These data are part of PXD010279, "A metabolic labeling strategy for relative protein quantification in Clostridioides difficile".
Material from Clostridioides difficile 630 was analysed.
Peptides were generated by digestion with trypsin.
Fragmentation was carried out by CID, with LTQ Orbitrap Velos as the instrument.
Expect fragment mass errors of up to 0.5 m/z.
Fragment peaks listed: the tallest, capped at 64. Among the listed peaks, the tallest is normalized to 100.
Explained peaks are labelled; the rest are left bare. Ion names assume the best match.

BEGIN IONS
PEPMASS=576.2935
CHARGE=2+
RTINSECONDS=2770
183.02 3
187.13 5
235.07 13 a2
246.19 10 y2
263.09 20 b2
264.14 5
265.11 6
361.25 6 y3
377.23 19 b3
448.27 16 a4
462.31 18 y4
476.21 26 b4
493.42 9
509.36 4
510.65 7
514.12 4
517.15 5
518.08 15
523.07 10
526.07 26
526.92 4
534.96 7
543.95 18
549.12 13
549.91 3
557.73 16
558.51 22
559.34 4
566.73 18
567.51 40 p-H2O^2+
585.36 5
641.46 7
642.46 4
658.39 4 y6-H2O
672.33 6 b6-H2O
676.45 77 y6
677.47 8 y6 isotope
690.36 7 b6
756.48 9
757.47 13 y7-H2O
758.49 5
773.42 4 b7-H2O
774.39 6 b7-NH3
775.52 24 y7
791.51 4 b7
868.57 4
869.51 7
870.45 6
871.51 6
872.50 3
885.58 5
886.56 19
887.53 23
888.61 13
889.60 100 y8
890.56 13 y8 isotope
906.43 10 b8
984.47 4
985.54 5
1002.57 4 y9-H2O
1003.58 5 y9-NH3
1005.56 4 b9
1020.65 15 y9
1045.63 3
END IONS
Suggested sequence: MMNVTLTDVK (99%)
Mods: none
Precursor mass error: -0.1 ppm
Matched intensity: 59%
Source protein: L-threonine dehydratase catabolic TdcB (tdcB, Q182J9)
Observed mass: 1150.572 Da